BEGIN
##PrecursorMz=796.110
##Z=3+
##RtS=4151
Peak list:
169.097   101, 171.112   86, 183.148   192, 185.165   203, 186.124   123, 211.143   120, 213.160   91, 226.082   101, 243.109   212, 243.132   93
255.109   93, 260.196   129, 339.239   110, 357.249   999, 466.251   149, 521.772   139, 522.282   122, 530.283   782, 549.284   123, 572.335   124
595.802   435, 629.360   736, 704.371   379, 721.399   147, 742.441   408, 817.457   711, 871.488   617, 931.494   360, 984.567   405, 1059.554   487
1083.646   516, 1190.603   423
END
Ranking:
#1 K(cam)VTFNGLNQMIVIELGTNPLK 50%
#2 (cam)-KVTFNGLNQMIVIELGTNPLK 35%
The site of the modification is ambiguous.
Source protein: Decorin (DCN, P07585)
Residues: 167-187
Species: Homo sapiens
Assigned peaks for the first candidate: 357.25 (y3+), 530.28 (b9++), 629.36 (y6+), 817.46 (b7+), 871.49 (y8+), 1083.65 (y10+), 1059.55 (b9+), 595.80 (b10++), 1190.60 (b10+), 742.44 (y7+), 984.57 (y9+), 704.37 (b6+), 931.49 (b8+), 243.11 (internal-NQ), 185.17 (internal-IV-CO), 183.15 (internal-PL-CO), 466.25 (b8++), 521.77 (b9-NH3++), 260.20 (y2+), 572.34 (y5+), 211.14 (internal-PL), 339.24 (y3-H2O+), 243.13 (internal-IE), 213.16 (internal-IV), 171.11 (internal-GL)

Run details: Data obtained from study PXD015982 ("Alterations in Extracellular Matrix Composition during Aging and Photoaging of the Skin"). The biological source of the sample is Homo sapiens. The sample was digested using trypsin. What were the spectra measured on? LTQ Orbitrap Velos.